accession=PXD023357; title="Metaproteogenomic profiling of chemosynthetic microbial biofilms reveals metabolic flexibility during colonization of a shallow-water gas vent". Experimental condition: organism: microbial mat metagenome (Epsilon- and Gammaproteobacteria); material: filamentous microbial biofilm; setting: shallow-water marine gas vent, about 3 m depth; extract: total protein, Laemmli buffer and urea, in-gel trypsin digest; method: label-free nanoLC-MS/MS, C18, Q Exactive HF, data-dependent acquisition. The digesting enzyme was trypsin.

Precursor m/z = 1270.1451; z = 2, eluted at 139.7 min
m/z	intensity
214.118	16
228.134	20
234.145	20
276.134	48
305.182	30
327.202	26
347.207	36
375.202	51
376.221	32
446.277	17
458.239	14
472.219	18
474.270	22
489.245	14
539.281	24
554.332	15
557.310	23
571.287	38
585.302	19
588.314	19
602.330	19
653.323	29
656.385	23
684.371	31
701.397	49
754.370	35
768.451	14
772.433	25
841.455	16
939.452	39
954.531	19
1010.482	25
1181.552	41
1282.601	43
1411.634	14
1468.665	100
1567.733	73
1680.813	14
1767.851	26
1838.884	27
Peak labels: 234.145 -> y2 | 305.182 -> y3 | 376.221 -> y4 | 539.281 -> y5 | 653.323 -> y6 | 754.370 -> y7 | 939.452 -> y9 | 1010.482 -> y10 | 1181.552 -> y12 | 1282.601 -> y13 | 1411.634 -> y14 | 1468.665 -> y15 | 1567.733 -> y16 | 1680.813 -> y17 | 1767.851 -> y18 | 1838.884 -> y19 | 276.134 -> b3 | 375.202 -> b4 | 474.270 -> b5 | 588.314 -> b6 | 701.397 -> b7 | 772.433 -> b8 | 571.287 -> b6-NH3 | 684.371 -> b7-NH3 | 841.455 -> b9-H2O | 954.531 -> b10-H2O | 347.207 -> a4 | 446.277 -> a5 | 214.118 -> int. VN | 228.134 -> int. NI | 327.202 -> int. VNI
Rank 1: FGAVVNIASIVGETGNAGQTNYAASK, probability 0.99
Modifications: none
Theoretical neutral mass: 2538.2714 Da
Mass error: +1.7 ppm
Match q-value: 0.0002
Neutral mass: 2538.276 Da
Residues whose order the peaks leave open: F1-A3, G15-N16, G18-Q19, S25-K26